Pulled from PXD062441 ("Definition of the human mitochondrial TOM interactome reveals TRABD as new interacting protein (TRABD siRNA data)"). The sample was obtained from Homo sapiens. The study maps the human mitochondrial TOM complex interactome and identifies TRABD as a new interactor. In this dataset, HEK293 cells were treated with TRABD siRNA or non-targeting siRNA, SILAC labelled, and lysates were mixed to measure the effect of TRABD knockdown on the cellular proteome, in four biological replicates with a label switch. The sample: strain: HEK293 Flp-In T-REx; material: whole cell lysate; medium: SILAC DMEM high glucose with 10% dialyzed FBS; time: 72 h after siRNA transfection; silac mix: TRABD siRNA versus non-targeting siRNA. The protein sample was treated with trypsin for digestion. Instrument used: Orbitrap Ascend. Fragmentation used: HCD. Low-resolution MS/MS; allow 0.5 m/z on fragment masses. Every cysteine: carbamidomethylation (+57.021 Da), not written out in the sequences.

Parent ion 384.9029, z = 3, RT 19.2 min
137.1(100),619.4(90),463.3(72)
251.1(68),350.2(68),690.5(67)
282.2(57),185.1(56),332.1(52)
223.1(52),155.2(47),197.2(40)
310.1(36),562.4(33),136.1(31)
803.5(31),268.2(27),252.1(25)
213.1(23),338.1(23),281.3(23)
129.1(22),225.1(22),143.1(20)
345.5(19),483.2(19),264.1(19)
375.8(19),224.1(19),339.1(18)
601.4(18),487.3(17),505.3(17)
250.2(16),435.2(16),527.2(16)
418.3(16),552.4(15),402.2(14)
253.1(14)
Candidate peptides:
1) HLVLAGGSK(+8.01)PR(+10.01) (99%)
Modifications: a heavy SILAC label on K9 and a heavy SILAC label on R11; Intensity explained: 55%; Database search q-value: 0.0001; Protein match: Transcription elongation factor SPT5 (SUPT5H, O00267); Organism: Homo sapiens; Neutral mass: 1151.687 Da; Stretches of unproven order: H1-L2
What each peak is: 185.1 is y1+; 223.1 is a2+; 251.1 is b2+; 264.1 is y2-H2O+; 282.2 is y2+; 310.1 is y6++; 345.5 is y7++; 350.2 is b3+; 402.2 is y8++; 418.3 is y3+; 463.3 is b4+; 487.3 is y4-H2O+; 505.3 is y4+; 562.4 is y5+; 601.4 is y6-H2O+; 619.4 is y6+; 690.5 is y7+; 803.5 is y8+